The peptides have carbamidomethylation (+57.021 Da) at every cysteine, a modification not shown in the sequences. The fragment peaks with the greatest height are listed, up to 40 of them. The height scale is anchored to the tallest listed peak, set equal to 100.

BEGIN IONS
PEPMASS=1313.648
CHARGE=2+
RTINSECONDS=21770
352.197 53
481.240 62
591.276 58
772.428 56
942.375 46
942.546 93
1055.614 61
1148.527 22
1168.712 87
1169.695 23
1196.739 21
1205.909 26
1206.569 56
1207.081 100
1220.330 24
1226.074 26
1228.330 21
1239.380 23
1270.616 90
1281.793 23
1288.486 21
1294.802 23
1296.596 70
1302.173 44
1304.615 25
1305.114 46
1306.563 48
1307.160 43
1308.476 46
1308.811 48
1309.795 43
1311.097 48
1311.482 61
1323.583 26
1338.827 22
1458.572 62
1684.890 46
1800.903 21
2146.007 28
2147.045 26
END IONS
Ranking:
- TLHEWCDGCEAVLLGIEQQVLR (probable, 90%)
Modifications: only the fixed ones
Protein: COP9 signalosome complex subunit 7b (COPS7B, Q9H9Q2)
Location: 173-194
Precursor neutral mass: 2625.281 Da
Residues whose order the peaks leave open: T1-L2, W5-D7, G8-E10, A11-V12, G15-I16, E17-R22
Matched peaks: 352.197: b3 | 481.240: b4 | 772.428: y6 | 942.375: b7 | 942.546: y8 | 1055.614: y9 | 1168.712: y10 | 1206.569: y20 2+ | 1207.081: y20 2+ M+1 | 1288.486: b10 | 1304.615: parent-H2O 2+ | 1305.114: parent-NH3 2+ | 1338.827: y12 | 1458.572: b12 | 1684.890: y15 | 2146.007: y18

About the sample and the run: Sample organism: Homo sapiens. Proteolysis was carried out with trypsin. Which fragmentation method? HCD.